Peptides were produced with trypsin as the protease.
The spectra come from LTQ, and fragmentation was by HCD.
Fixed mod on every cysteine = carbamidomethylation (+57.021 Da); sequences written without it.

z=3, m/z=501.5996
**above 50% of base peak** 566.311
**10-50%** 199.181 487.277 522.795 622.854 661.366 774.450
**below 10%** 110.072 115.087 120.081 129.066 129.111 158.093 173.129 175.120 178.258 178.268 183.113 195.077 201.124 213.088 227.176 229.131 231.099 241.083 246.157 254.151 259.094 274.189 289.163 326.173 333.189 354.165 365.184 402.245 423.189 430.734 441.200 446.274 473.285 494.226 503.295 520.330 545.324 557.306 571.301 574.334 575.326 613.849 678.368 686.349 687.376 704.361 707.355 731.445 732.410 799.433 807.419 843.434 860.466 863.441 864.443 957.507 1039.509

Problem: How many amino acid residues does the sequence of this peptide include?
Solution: Residue count: 13.

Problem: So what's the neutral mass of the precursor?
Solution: Take the m/z, subtract 1.00728, multiply what remains by 3, and you get 1501.777 Da.

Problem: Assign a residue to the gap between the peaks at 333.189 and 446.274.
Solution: The interval measures 113.085 and matches leucine or isoleucine (L/I), residue mass 113.084.

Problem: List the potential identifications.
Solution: EELSALREELSAR 0.99

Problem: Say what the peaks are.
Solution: y1-NH3 158.093, internal LS-CO 173.129, y1 175.120, internal LS-H2O 183.113, internal LS 201.124, y2-NH3 229.131, a2 231.099, b2-H2O 241.083, y2 246.157, b2 259.094, y3 333.189, b3-H2O 354.165, y7++ 430.734, b4-H2O 441.200, y4 446.274, y8++ 487.277, y9++ 522.795, y5-H2O 557.306, y10++ 566.311, y11-H2O++ 613.849, y11++ 622.854, y12-H2O++ 678.368, y6-H2O 686.349, y12++ 687.376, y6 704.361, b7 799.433, y7-NH3 843.434, y7 860.466, b9-H2O 1039.509

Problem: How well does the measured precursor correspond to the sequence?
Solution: Using the theoretical m/z of 501.5985, one obtains an error of +2.2 ppm.